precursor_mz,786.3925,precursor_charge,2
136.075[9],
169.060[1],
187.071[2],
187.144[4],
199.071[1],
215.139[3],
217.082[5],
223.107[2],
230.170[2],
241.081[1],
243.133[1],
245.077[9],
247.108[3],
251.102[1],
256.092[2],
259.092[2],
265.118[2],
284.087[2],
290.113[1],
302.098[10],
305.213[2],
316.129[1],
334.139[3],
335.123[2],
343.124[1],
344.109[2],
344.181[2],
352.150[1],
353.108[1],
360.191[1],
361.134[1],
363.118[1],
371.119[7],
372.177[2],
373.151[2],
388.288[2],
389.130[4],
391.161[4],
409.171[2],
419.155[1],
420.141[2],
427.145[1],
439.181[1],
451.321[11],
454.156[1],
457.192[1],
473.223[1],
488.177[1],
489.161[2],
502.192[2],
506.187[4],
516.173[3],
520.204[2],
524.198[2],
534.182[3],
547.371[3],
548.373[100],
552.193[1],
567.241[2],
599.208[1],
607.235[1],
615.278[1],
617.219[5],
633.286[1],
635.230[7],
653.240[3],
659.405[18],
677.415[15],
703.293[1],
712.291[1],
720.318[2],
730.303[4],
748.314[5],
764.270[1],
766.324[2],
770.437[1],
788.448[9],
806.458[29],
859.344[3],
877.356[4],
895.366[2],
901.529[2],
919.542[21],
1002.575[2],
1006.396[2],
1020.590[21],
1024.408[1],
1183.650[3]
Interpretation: DEGSYTLEEPK[+304.2071] [0.99]
Calculated monoisotopic mass: 1570.7687 Da | Explained intensity: 82% | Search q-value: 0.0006 | Protein: Syndecan-3 (Sdc3, Q64519) | Residues: 415-425 | Protein's organism: Mus musculus | Measured neutral mass: 1570.770 Da
Fragment assignments: 548.37 = y_2; 806.46 = y_4; 1020.59 = y_6; 919.54 = y_5; 659.41 = y_3-H2O; 677.42 = y_3; 451.32 = y_1; 302.10 = b_3; 245.08 = b_2; 136.08 = Imm-Y; 788.45 = y_4-H2O; 635.23 = b_6-H2O; 371.12 = b_4-H2O; 217.08 = a_2; 748.31 = b_7-H2O; 389.13 = b_4; 877.36 = b_8-H2O; 187.14 = TL-CO internal; 334.14 = SYT-H2O internal; 215.14 = TL internal; 534.18 = b_5-H2O; 653.24 = b_6; 1183.65 = y_7; 247.11 = YT-H2O internal; 1002.58 = y_6-H2O; 305.21 = cleaved tag; 895.37 = b_8; 766.32 = b_7; 265.12 = YT internal; 284.09 = b_3-H2O; 372.18 = LEE internal; 409.17 = GSYT internal; 223.11 = SY-CO internal; 344.18 = TLE internal; 187.07 = EG internal; 1006.40 = b_9-H2O; 901.53 = y_5-H2O; 524.20 = a_5; 259.09 = EE internal; 352.15 = SYT internal; 552.19 = b_5; 241.08 = EE-H2O internal; 243.13 = LE internal; 169.06 = EG-H2O internal; 1024.41 = b_9; 361.13 = a_4; 251.10 = SY internal; 473.22 = TLEE internal

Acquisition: Species of origin: Mus musculus. Sample details: extract: streptavidin-enriched biotinylated proteins; fraction: fraction 1. Digest: trypsin. Precursors were fragmented using HCD.